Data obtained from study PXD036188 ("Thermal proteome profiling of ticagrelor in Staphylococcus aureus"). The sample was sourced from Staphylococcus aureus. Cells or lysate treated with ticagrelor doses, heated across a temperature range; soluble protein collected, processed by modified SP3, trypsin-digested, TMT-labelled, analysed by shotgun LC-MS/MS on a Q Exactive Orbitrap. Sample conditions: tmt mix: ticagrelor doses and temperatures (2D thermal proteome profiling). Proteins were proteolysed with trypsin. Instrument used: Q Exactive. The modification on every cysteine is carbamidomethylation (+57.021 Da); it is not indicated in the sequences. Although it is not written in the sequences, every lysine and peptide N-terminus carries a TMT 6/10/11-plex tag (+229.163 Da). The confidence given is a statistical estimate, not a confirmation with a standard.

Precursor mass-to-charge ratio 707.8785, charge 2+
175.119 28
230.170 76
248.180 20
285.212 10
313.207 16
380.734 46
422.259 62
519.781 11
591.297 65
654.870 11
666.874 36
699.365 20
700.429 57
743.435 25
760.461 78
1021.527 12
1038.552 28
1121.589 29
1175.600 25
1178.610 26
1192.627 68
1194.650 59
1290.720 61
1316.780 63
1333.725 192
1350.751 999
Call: M[Oxidation]YDNNKR
Estimated confidence: 0.90
Modified residues: oxidation on M1
Formula: C54[13C]8H101N15[15N]2O18S
Calculated mass: 1413.7440 Da
Precursor error: -1.1 ppm
Intensity explained: 18%
Cleavages seen: 3 of 6
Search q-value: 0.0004
Order taken from the database: Y2-D3, N4-K6
Assigned peaks:
175.12	y1
230.17	cleaved tag
380.73	y4^2
519.78	y6^2
591.30	b3-CH4SO
699.37	parent-NH3^2
743.44	y4-NH3
760.46	y4
1021.53	y6-NH3
1038.55	y6